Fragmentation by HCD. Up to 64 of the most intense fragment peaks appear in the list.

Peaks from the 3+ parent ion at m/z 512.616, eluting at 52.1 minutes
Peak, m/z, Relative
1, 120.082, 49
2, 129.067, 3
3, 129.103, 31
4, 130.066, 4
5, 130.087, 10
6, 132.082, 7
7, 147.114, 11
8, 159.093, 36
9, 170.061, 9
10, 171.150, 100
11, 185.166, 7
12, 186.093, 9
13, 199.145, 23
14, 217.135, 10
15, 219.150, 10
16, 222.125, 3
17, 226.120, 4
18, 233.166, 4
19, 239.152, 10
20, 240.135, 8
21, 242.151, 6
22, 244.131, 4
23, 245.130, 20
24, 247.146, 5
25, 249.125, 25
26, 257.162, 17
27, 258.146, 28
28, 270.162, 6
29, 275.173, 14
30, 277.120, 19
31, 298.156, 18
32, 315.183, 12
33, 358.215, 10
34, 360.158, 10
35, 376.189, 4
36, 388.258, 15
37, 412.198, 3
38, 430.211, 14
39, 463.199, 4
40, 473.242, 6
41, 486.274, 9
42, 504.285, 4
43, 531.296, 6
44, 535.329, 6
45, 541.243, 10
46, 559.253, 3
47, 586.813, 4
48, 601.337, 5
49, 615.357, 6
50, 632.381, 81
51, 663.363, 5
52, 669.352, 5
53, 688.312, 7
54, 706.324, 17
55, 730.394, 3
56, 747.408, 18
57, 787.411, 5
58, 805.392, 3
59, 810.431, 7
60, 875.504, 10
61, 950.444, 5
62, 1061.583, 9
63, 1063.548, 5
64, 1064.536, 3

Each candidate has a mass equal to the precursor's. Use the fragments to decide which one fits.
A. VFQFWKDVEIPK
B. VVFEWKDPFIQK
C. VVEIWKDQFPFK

Selected: B, VVFEWKDPFIQK. In terms of matched b and y ions, the counts are 2 for A, 11 for B and 3 for C.

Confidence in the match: high, 99%
What each peak is:
- 147.114: y_1
- 275.173: y_2
- 388.258: y_3
- 535.329: y_4
- 632.381: y_5
- 747.408: y_6
- 875.504: y_7
- 1061.583: y_8
- 531.296: y_8^2
- 669.352: y_10^2
- 199.145: b_2
- 129.103: y_1-H2O
- 130.087: y_1-NH3
- 257.162: y_2-H2O
- 258.146: y_2-NH3
- 615.357: y_5-NH3
- 586.813: y_9-H2O^2
- 171.150: a_2
- 217.135: internal PF-CO
- 219.150: internal VF-CO
- 242.151: internal IQ
- 244.131: internal KD
- 245.130: internal PF
- 247.146: internal VF
- 249.125: internal FE-CO
- 277.120: internal FE
- 315.183: internal WK
- 358.215: internal PFI
- 360.158: internal DPF
- 376.189: internal VFE
- 430.211: internal WKD
- 463.199: internal FEW
- 473.242: internal DPFI
- 486.274: internal PFIQ
- 559.253: internal EWKD
- 120.082: imm F
- 159.093: imm W